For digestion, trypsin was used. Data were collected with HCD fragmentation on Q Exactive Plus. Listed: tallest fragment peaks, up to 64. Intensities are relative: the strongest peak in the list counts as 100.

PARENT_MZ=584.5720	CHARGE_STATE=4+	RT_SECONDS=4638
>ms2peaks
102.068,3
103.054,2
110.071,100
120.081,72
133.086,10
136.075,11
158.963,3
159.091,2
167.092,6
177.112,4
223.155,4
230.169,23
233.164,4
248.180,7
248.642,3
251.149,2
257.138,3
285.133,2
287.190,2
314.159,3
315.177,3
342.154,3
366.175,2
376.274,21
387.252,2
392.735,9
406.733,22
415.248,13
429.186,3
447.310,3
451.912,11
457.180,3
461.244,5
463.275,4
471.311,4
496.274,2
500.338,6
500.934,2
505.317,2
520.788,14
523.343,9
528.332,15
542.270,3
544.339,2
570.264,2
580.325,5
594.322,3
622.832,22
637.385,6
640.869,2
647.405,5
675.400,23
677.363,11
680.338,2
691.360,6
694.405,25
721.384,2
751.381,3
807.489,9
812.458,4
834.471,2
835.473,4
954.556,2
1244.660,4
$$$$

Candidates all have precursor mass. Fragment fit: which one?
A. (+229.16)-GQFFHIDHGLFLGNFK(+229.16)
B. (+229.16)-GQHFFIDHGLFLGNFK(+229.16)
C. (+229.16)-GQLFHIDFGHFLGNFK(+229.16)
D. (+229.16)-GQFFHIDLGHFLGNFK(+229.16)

Answer: C

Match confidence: confident
Peaks accounted for: {"376.274": "y1", "523.343": "y2", "637.385": "y3", "694.405": "y4", "807.489": "y5", "954.556": "y6", "287.190": "b1", "415.248": "b2", "528.332": "b3", "675.400": "b4", "812.458": "b5", "406.733": "b5++", "463.275": "b6++", "520.788": "b7++", "594.322": "b8++", "1244.660": "b9", "622.832": "b9++", "691.360": "b10++", "461.244": "b10+++", "387.252": "a2", "500.338": "a3", "647.405": "a4", "223.155": "int HI-CO", "251.149": "int HI", "257.138": "int FH-CO", "285.133": "int FH", "342.154": "int FGH", "366.175": "int HID", "457.180": "int DFGH", "110.071": "imm. H", "120.081": "imm. F", "230.169": "cleaved tag"}